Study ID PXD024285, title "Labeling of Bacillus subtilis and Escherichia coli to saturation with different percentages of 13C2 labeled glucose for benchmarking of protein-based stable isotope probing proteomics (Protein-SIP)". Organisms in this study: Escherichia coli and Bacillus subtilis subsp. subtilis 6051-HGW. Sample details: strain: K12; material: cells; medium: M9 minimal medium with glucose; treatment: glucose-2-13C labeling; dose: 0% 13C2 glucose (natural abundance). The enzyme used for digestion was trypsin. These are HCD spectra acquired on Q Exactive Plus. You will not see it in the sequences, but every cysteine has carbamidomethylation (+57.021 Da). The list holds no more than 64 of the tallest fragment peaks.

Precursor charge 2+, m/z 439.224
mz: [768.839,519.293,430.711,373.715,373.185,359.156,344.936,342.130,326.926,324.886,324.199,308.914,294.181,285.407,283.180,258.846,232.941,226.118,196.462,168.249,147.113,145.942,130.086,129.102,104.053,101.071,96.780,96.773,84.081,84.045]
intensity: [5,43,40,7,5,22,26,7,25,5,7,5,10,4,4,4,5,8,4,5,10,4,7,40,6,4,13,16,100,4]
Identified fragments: y1 +K 147.11 | y2 +F 294.18 | y4 +PQ 519.29 | b3 +KDD 359.16 | y1-H2O 129.10 | y1-NH3 130.09 | b2-H2O 226.12 | b3-NH3 342.13 | p-NH3^2 430.71 | internal PQF 373.19 | Imm-Q-NH3 84.05 | Imm-K-NH3 84.08 | Imm-Q 101.07
Candidates, best first: {"KDDPQFK": "95%"}
Chemical formula: C39H60N10O13 | Calculated monoisotopic mass: 876.4341 Da | Explained intensity: 68% | Protein match: Glutamate/aspartate import solute-binding protein (gltI, P37902) | Protein's organism: Escherichia coli | Neutral mass: 876.433 Da | Stretches of unproven order: K1-D3, P4-Q5